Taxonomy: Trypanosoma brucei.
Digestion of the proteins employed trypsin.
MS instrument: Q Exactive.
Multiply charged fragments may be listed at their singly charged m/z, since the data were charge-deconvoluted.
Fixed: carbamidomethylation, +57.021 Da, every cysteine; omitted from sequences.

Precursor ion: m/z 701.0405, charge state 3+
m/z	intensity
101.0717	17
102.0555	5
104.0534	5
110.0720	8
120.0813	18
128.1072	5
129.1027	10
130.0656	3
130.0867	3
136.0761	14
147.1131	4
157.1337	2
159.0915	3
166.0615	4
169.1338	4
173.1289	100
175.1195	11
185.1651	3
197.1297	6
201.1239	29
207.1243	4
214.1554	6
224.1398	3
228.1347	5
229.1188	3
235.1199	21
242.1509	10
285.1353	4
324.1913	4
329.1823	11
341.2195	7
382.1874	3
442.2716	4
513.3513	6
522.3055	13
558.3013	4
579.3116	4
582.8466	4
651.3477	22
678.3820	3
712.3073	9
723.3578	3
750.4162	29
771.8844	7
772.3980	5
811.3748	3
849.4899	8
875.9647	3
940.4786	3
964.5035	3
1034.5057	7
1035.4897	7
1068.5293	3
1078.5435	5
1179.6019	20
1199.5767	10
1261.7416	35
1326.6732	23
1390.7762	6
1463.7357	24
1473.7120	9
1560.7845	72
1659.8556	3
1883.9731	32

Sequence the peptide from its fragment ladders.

The precursor, m/z 701.0405 with charge state 3+, has neutral mass 2100.100 Da.

The y series is read from the C-terminus and starts from water plus a proton (19.018):
y1 175.1195: +156.1017 = R
y(n) 522.3055: +347.1860 = a gap that this step does not resolve
y(n) 651.3477: +129.0422 = E
y(n) 750.4162: +99.0685 = V
y(n) 849.4899: +99.0737 = V
y(n) 964.5035: +115.0136 = D
y(n) 1179.6019: +215.0984 = tentatively N + T, or Q + S, order unknown
y(n) 1326.6732: +147.0713 = F
y(n) 1463.7357: +137.0625 = H
y(n) 1560.7845: +97.0488 = P
y(n) 1659.8556: +99.0711 = V
Last y ion to MH+: 441.25 = a gap that this step does not resolve

b series read N-terminus first; origin at a proton (1.007):
b2 201.1239: +200.1166 = tentatively L/I + S, or T + V, order unknown
b3 329.1823: +128.0584 = Q
b4 442.2716: +113.0893 = L/I

Result: (200.1166 Da)QLVPHF(215.0984 Da)DVVE(347.1860 Da)R, incomplete where a mass is shown. Mass does not tell L from I, so L stands for either.

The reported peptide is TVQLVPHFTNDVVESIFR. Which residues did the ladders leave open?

200.1166 Da is TV, whose residues add up to 200.116.
215.0984 Da is TN, whose residues add up to 215.091.
347.1860 Da is SIF, whose residues add up to 347.185.
Calculated mass 2100.100 Da; observed 2100.100 Da.

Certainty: firm
Fragment assignments: 173.1289 (a2+); 1560.7845 (y13+); 1883.9731 (y16-NH3+); 750.4162 (y6+); 201.1239 (b2+); 1463.7357 (y12+); 1326.6732 (y11+); 651.3477 (y5+); 235.1199 (int PH); 1179.6019 (y10+); 120.0813 (immonium F); 101.0717 (immonium Q); 522.3055 (y4+); 329.1823 (b3+); 175.1195 (y1+); 242.1509 (int QL); 712.3073 (int PHFTND); 849.4899 (y7+); 110.0720 (immonium H); 341.2195 (int VQL); 771.8844 (y13-H2O++); 197.1297 (int VP); 214.1554 (int QL-CO); 102.0555 (immonium E); 228.1347 (int VQ); 169.1338 (int VP-CO); 285.1353 (int HF); 442.2716 (b4+); 207.1243 (int PH-CO); 1659.8556 (y14+); 964.5035 (y8+); 382.1874 (int PHF); 229.1188 (int VE); 723.3578 (y12-H2O++)